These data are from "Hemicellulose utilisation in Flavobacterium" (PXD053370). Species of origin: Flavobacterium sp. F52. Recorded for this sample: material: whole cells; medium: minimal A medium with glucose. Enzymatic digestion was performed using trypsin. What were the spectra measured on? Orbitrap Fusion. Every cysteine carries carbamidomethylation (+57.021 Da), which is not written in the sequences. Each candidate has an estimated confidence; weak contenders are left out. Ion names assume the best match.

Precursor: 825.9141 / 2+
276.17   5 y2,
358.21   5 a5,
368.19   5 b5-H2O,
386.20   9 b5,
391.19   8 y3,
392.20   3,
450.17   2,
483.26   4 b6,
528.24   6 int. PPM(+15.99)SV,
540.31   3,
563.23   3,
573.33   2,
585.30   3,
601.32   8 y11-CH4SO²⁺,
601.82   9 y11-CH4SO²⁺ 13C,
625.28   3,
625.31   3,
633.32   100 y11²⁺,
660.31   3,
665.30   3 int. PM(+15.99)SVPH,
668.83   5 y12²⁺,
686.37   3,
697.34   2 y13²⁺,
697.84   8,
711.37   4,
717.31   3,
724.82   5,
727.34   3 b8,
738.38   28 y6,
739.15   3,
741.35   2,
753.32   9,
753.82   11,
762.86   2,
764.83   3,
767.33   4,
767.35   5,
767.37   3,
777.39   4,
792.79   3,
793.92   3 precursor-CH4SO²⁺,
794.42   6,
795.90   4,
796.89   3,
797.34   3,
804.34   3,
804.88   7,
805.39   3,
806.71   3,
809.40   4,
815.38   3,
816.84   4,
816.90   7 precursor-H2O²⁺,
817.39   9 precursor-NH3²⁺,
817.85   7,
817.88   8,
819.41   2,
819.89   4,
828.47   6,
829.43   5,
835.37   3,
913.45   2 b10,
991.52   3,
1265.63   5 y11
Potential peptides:
1) ASVGAPPM(+15.99)SVPHIDTR (99%)
PTMs: oxidation on M8
Chemical formula: C70H115N21O23S
Monoisotopic mass: 1649.8195 Da
Mass error: -3.6 ppm
Explained intensity: 56%
Cleavages seen: 8 of 15